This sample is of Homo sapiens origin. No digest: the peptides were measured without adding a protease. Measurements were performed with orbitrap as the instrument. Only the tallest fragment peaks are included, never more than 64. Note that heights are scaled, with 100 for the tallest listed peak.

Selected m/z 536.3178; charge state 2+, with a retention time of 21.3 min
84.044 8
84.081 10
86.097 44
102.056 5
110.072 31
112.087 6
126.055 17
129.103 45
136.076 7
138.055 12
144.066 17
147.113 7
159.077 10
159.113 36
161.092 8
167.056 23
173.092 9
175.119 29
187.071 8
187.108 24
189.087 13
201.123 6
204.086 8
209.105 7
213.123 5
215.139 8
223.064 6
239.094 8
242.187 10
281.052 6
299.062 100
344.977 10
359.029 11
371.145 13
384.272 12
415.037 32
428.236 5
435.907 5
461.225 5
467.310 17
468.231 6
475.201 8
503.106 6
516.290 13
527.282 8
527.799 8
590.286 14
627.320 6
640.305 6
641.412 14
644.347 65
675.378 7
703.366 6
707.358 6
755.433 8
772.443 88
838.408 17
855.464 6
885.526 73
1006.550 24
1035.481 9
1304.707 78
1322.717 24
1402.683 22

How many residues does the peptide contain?
The peptide has 9 residues.

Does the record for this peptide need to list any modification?
Negative.

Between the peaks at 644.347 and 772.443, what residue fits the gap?
A residue mass of 128.095, that of lysine (K), matches the observed gap of 128.096.

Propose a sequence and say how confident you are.
- SVIKQNQVR, probability 0.99

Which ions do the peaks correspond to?
84.044,Q-NH3 immonium
84.081,K-NH3 immonium
86.097,L/I immonium
112.087,R-NH3 immonium
159.113,a2+
175.119,y1+
187.108,b2+
516.290,y4+
527.799,parent-NH3++
627.320,y5-NH3+
644.347,y5+
772.443,y6+
885.526,y7+

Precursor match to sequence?
Taking 536.3171 as the calculated m/z, the error equals +1.3 ppm.

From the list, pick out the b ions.
b2.

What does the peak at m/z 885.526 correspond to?
m/z 885.526 represents y7+, namely the last 7 residues (IKQNQVR), charge 1+.

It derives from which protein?
Forkhead box protein N2 (FOXN2, P32314), residues 223 to 231.